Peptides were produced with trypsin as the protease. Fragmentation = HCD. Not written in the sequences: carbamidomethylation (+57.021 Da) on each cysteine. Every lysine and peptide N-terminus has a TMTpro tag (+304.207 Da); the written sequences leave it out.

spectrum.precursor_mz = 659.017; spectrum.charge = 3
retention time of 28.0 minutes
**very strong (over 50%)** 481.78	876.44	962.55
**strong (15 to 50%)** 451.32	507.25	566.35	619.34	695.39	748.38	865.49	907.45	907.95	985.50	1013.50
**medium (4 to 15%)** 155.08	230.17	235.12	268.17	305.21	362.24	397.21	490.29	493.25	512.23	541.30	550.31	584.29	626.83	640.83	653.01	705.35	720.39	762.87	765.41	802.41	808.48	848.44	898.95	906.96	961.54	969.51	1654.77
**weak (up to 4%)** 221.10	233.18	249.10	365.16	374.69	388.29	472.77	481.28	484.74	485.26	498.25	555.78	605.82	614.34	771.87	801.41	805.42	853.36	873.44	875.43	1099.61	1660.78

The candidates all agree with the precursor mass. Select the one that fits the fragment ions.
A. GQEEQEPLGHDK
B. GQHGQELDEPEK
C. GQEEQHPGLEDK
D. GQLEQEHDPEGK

Option C. Count the b and y ions that match: 12 for A, 4 for B, 22 for C and 4 for D.

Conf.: 0.99
Assignments: 451.32 = y1, 566.35 = y2, 695.39 = y3, 808.48 = y4, 865.49 = y5, 962.55 = y6, 481.78 = y6++, 1099.61 = y7, 550.31 = y7++, 614.34 = y8++, 362.24 = b1, 490.29 = b2, 619.34 = b3, 748.38 = b4, 876.44 = b5, 1013.50 = b6, 507.25 = b6++, 555.78 = b7++, 584.29 = b8++, 640.83 = b9++, 705.35 = b10++, 762.87 = b11++, 472.77 = y6-H2O++, 541.30 = y7-H2O++, 605.82 = y8-NH3++, 498.25 = b6-H2O++, 720.39 = a4, 848.44 = a5, 985.50 = a6, 653.01 = parent-H2O+++, 155.08 = PG internal, 235.12 = HP internal, 268.17 = PGL internal, 397.21 = PGLE internal, 512.23 = PGLED internal, 305.21 = tag ion